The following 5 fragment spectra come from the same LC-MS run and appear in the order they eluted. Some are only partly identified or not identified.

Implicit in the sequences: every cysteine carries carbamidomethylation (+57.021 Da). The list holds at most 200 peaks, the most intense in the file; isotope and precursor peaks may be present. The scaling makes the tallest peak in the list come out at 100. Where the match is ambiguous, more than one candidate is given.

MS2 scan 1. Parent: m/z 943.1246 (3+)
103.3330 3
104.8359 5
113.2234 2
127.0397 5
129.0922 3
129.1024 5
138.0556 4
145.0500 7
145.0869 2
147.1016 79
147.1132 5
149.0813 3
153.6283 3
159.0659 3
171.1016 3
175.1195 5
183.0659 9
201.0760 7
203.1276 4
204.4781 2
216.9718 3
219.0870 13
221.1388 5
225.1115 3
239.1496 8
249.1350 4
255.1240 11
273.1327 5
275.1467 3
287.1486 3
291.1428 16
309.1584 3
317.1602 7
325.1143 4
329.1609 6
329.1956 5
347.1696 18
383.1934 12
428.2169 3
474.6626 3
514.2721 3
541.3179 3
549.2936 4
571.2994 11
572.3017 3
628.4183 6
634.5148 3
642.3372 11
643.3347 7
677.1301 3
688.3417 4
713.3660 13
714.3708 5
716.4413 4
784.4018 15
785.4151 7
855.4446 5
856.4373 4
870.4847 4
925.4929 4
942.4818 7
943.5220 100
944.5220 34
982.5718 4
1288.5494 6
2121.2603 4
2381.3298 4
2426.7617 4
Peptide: KVVNTQQALDQAGANDDDSAAAAGGQGPR picked at isotope +2 (prob. 90%)
Modifications: none
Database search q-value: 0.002
Matched peaks: y1 at 175.12; y3 at 329.20; y10 2+ at 428.22; y5 at 514.27; b10 2+ at 549.29; y6 at 571.30; y6 isotope at 572.30; y7 at 642.34; y7 isotope at 643.33; y8 at 713.37; y8 isotope at 714.37; y9 at 784.40; y10 at 855.44; b9 at 982.57

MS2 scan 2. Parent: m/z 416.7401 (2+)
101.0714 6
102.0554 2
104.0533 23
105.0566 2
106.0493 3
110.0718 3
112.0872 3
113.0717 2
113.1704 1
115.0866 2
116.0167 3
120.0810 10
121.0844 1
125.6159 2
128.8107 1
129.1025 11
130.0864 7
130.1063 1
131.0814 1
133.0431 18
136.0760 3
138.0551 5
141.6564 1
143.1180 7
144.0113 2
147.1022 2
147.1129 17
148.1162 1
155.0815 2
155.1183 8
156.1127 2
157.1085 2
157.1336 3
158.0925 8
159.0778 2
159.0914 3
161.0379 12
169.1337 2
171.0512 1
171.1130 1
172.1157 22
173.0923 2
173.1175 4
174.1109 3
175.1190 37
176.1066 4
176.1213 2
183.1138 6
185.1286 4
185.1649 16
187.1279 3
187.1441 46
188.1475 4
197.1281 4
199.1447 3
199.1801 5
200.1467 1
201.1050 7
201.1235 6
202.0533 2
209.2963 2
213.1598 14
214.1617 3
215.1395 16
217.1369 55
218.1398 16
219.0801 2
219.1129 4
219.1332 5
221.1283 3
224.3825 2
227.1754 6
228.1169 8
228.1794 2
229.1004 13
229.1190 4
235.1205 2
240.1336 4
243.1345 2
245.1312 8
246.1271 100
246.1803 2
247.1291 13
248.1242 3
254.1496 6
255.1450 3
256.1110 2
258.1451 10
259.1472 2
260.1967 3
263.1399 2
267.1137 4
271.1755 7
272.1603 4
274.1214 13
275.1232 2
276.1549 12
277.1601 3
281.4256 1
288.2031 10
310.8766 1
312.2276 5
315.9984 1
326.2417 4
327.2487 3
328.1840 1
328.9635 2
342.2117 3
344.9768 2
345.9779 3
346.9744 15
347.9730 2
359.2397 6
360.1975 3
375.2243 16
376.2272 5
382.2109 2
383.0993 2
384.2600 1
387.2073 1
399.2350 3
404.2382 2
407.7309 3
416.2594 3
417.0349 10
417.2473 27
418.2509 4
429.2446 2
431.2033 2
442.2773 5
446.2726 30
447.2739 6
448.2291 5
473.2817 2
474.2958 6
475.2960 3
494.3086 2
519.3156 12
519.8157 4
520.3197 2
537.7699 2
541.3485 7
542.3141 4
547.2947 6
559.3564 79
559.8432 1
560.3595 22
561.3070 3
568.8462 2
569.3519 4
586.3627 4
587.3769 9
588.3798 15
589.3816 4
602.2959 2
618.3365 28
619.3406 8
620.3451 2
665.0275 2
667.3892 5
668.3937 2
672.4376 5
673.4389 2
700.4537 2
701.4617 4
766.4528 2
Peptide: CILSAIR (prob. 99%)
Modifications: only the fixed ones
Error: +2.4 ppm
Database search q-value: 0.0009
Matched peaks: immonium R-NH3 at 112.09; a1 at 133.04; y1-H2O at 157.11; y1-NH3 at 158.09; y1 at 175.12; y1 isotope at 176.12; a2 at 246.13; a2 isotope at 247.13; internal-LSA-H2O at 254.15; b2-H2O at 256.11; y2-NH3 at 271.18; internal-LSA at 272.16; b2 at 274.12; b2 isotope at 275.12; y2 at 288.20; y3-NH3 at 342.21; y3 at 359.24; b3 at 387.21; p-H2O 2+ at 407.73; y4-NH3 at 429.24; y4 at 446.27; y4 isotope at 447.27; y5-H2O at 541.35; y5 at 559.36; y5 isotope at 560.36; y6 at 672.44; y6 isotope at 673.44

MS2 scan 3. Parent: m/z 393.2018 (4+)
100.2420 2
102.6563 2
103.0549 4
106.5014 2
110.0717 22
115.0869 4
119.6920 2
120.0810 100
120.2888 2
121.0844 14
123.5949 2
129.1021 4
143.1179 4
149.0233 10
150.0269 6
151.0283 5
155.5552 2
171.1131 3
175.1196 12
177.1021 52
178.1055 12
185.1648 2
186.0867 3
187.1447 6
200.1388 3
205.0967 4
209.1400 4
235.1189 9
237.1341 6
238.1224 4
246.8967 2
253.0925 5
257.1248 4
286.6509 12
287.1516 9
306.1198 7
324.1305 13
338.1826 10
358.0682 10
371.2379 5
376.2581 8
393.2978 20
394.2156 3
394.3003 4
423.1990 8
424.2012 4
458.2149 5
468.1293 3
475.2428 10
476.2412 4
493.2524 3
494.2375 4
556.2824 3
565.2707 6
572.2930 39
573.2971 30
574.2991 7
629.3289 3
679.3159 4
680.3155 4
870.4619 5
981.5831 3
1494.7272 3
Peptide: GFADHVAANLPHYR picked at isotope +2 (prob. 90%)
Modifications: none
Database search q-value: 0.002
Matched peaks: immonium H at 110.07; immonium F at 120.08; immonium F isotope at 121.08; internal-VA-CO at 143.12; internal-VA at 171.11; y1 at 175.12; a2 at 177.10; a2 isotope at 178.11; internal-AN at 186.09; b2 at 205.10; internal-HV-CO at 209.14; internal-PH at 235.12; internal-HV at 237.13; y3 2+ at 238.12; internal-DH at 253.09; internal-AAN at 257.12; y4 2+ at 286.65; y4 2+ isotope at 287.15; internal-ADH at 324.13; y2 at 338.18; internal-ADHV at 423.20; internal-ADHV isotope at 424.20; y3-NH3 at 458.21; y3 at 475.24; y4 at 572.29; y4 isotope at 573.30; y4 2nd isotope at 574.30; y7 at 870.46

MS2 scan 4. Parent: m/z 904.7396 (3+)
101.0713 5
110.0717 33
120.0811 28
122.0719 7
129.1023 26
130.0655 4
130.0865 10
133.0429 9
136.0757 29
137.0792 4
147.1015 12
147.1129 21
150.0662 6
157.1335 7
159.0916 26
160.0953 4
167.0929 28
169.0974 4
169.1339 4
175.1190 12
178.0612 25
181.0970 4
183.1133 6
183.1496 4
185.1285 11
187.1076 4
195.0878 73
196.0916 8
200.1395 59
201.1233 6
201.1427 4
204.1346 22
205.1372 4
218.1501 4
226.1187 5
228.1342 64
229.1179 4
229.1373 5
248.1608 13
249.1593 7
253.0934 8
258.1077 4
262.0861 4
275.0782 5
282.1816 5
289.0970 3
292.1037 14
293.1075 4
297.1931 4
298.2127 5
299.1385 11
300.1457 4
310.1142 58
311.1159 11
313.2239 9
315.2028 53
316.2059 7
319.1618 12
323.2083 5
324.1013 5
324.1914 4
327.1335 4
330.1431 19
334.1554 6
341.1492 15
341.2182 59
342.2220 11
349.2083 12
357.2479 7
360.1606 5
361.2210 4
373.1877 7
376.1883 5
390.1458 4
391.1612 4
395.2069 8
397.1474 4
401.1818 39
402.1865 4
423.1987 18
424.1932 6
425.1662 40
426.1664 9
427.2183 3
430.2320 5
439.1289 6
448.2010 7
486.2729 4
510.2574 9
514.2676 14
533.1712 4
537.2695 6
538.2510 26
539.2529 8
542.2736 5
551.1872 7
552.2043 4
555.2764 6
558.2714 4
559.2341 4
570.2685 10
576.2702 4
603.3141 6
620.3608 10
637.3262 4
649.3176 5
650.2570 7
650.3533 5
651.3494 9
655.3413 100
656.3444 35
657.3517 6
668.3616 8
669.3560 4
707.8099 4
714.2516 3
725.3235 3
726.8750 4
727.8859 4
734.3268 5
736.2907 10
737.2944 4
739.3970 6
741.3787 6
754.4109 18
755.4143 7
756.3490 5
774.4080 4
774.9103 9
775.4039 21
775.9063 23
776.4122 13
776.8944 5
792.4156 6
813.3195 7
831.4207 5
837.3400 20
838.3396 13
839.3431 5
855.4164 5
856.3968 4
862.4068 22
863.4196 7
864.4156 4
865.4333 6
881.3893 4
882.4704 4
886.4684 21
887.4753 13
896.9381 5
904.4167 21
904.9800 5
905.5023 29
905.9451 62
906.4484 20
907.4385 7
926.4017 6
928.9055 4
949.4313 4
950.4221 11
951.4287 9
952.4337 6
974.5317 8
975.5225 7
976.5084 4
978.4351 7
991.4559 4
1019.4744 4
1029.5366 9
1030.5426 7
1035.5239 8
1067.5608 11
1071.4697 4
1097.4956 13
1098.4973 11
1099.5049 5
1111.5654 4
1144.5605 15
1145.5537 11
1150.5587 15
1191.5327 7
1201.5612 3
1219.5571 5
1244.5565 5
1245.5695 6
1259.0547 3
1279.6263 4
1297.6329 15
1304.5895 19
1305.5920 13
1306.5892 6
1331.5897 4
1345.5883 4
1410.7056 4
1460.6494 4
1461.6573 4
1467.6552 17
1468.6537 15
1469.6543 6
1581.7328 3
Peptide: GHDIFWVGSHDNTFFITCQEDGK picked at isotope +2 (prob. 60%); else GHDIFWVGSHDN[+0.9840]TFFITCQEDGK picked at isotope +1 (prob. 40%)
Either deamidation, or the instrument picked a heavier isotope.
Matched peaks, assuming the first: immonium Q at 101.07; immonium H at 110.07; immonium F at 120.08; y1-H2O at 129.10; y1-NH3 at 130.09; immonium C(cam) at 133.04; y1 at 147.11; immonium W at 159.09; immonium W isotope at 160.10; a2 at 167.09; y2-NH3 at 187.11; b2 at 195.09; b2 isotope at 196.09; y2 at 204.13; y2 isotope at 205.14; b3-H2O at 292.10; b3-H2O isotope at 293.11; b3 at 310.11; b3 isotope at 311.12; y3 at 319.16; internal-DIF at 376.19; internal-TCQ at 390.15; a4 at 395.21; internal-GSHD at 397.15; b4 at 423.20; y4 at 448.20; a5 at 542.27; y5-NH3 at 559.23; b5 at 570.27; y6 at 736.29; y6 isotope at 737.29; b6 at 756.35; y7 at 837.34; y7 isotope at 838.34; y7 2nd isotope at 839.34; b7 at 855.42; y8 at 950.42; y8 isotope at 951.43; y8 2nd isotope at 952.43; y9 at 1097.50; y9 isotope at 1098.50; y9 2nd isotope at 1099.50; y10 at 1244.56; y10 isotope at 1245.57

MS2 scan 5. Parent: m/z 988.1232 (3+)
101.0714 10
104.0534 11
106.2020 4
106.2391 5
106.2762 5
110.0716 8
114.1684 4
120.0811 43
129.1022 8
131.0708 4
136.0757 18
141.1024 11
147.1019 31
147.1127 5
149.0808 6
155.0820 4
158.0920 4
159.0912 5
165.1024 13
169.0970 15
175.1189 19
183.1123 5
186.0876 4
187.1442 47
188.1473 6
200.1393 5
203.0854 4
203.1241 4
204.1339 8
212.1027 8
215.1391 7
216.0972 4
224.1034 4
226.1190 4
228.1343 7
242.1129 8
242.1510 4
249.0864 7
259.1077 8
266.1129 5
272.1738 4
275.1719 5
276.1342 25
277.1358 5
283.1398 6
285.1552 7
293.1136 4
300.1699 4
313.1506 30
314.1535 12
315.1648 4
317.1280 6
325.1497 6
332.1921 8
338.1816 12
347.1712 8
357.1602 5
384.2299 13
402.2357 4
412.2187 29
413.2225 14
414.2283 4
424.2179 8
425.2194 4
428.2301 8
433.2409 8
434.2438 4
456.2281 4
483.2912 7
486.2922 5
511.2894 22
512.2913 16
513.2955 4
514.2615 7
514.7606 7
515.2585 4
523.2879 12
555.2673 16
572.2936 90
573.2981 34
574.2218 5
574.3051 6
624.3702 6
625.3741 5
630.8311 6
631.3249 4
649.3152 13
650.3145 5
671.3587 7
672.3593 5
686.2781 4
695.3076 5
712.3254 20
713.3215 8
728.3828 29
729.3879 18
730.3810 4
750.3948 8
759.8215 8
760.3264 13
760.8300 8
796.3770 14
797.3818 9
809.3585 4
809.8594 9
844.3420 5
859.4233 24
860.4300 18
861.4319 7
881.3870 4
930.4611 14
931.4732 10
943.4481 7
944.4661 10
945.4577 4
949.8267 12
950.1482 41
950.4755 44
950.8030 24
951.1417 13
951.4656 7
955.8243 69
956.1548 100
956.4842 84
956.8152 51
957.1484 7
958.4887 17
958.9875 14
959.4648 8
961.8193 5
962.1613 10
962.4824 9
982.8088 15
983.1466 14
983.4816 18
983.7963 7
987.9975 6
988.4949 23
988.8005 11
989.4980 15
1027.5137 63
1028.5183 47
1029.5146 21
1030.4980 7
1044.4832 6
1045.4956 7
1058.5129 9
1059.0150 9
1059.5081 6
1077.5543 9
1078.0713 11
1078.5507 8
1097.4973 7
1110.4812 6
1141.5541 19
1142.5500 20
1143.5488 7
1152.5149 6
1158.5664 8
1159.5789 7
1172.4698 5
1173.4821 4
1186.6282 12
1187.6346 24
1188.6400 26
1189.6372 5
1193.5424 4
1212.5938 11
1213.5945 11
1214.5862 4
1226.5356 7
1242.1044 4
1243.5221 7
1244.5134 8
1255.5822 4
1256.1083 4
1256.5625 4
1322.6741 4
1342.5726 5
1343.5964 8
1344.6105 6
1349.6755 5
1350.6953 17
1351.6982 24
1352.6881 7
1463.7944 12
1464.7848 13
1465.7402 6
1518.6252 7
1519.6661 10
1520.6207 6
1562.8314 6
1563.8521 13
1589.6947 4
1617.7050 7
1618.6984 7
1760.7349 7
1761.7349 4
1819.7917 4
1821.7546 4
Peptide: FQAGEAAVHADEYEVMANPAMGVPGGWR picked at isotope +2 (prob. 98%)
Modifications: none
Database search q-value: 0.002
Matched peaks: immonium Q at 101.07; immonium M at 104.05; immonium H at 110.07; immonium F at 120.08; immonium Y at 136.08; y1-NH3 at 158.09; immonium W at 159.09; y1 at 175.12; internal-PGG at 212.10; internal-AAV at 242.15; b2-NH3 at 259.11; b2 at 276.13; b2 isotope at 277.14; internal-ANP at 283.14; internal-MAN at 317.13; b3 at 347.17; internal-PAMG at 357.16; internal-PAMGV at 456.23; y10 2+ at 514.26; y10 2+ isotope at 514.76; y10 2+ 2nd isotope at 515.26; y5-NH3 at 555.27; y5 at 572.29; y5 isotope at 573.30; y5 2nd isotope at 574.31; y6 at 671.36; y6 isotope at 672.36; b13 2+ at 695.31; y7 at 728.38; y7 isotope at 729.39; b14 2+ at 759.82; b14 2+ isotope at 760.33; b14 2+ 2nd isotope at 760.83; b15 2+ at 809.36; b15 2+ isotope at 809.86; y8 at 859.42; y8 isotope at 860.43; y8 2nd isotope at 861.43; y9 at 930.46; y10 at 1027.51; y10 isotope at 1028.52; y10 2nd isotope at 1029.51; b11 at 1097.50; y11 at 1141.55; y11 isotope at 1142.55; y11 2nd isotope at 1143.55; y12 at 1212.59; y12 isotope at 1213.59; b12 at 1226.54; b15 at 1617.71; b15 isotope at 1618.70; b17 at 1819.79

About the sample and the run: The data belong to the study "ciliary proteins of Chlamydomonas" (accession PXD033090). Sample species: Chlamydomonas reinhardtii. Experimental condition: strain: 21gr (CC-1690, mt+); genotype: wild type; material: cilia. Enzymatic digestion was performed using trypsin. Acquisition: HCD on Q Exactive HF.